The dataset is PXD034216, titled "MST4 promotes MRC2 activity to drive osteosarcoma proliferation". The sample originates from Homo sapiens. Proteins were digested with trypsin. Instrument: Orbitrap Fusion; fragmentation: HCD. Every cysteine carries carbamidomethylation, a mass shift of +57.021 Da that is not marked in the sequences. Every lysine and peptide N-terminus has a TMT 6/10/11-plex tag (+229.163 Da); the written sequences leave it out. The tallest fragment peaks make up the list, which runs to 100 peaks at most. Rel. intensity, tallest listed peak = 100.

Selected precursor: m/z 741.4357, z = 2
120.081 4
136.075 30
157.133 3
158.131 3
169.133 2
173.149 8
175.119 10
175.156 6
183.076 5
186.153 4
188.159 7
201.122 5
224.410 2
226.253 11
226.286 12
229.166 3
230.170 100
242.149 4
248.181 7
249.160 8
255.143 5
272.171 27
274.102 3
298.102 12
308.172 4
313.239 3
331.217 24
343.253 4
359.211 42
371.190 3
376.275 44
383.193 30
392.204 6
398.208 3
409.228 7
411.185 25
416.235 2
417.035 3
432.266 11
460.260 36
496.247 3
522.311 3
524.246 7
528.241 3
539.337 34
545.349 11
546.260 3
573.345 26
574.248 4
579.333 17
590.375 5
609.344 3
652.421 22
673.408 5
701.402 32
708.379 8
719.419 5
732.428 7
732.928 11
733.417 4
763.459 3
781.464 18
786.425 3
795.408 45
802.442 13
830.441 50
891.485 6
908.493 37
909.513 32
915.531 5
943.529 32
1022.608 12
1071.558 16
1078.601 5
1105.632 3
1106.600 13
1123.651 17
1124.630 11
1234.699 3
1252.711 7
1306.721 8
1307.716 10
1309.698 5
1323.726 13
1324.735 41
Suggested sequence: ETLQELYK
Probability: 99%
Modifications: only the fixed ones
Chemical formula: C62[13C]8H114N12[15N]2O20
Calculated monoisotopic mass: 1480.8543 Da
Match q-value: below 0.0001
Protein match: RING-type E3 ubiquitin-protein ligase PPIL2 (PPIL2, Q13356)
Protein's organism: Homo sapiens
Neutral mass: 1480.857 Da
Labelled peaks: whole tag = 230.170, b5 = 830.441, y1 = 376.275, b1 = 359.211, b2 = 460.260, y2 = 539.337, b4 = 701.402, b6 = 943.529, y5 = 909.513, imm Y = 136.075, b3 = 573.345, a1 = 331.217, y3 = 652.421, y4 = 781.464, y7 = 1123.651, b7 = 1106.600, y6 = 1022.608, a3 = 545.349, a2 = 432.266, parent-NH3 2+ = 732.928, parent-H2O 2+ = 732.428, a4 = 673.408, a6 = 915.531, a7 = 1078.601, LQ internal = 242.149, y2-NH3 = 522.311, LQE internal = 371.190, y4-H2O = 763.459, y7-H2O = 1105.632